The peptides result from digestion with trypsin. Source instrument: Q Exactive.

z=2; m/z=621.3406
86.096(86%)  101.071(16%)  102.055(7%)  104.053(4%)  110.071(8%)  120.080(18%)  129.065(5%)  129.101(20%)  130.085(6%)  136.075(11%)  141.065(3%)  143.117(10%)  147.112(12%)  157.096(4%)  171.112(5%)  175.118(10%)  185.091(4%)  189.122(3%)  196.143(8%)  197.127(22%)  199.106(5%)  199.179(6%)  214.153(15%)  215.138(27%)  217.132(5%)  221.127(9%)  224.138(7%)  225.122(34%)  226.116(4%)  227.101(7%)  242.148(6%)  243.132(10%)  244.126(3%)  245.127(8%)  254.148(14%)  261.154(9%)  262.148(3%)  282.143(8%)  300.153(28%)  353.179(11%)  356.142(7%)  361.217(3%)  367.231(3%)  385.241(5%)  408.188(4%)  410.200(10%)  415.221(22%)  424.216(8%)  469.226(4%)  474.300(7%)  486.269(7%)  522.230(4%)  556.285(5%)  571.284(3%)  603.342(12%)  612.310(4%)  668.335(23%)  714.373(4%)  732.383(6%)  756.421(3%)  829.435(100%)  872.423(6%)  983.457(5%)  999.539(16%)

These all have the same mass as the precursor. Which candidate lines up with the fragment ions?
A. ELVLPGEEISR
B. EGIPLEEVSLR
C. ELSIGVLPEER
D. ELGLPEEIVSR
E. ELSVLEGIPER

Answer: D
Matched ions (b and y): 4 for A, 5 for B, 3 for C, 11 for D and 3 for E.

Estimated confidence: high
Labelled peaks: Imm-L/I at 86.096; a1 at 102.055; internal-LG-CO at 143.117; internal-LG at 171.112; y1 at 175.118; internal-PE-CO at 199.106; a2 at 215.138; b2-H2O at 225.122; internal-PE at 227.101; b2 at 243.132; y2 at 262.148; b3-H2O at 282.143; b3 at 300.153; internal-PEE at 356.142; y3 at 361.217; y7(2+) at 415.221; internal-LPEE at 469.226; y4 at 474.300; y5 at 603.342; y6-H2O at 714.373; y6 at 732.383; y7 at 829.435; y9 at 999.539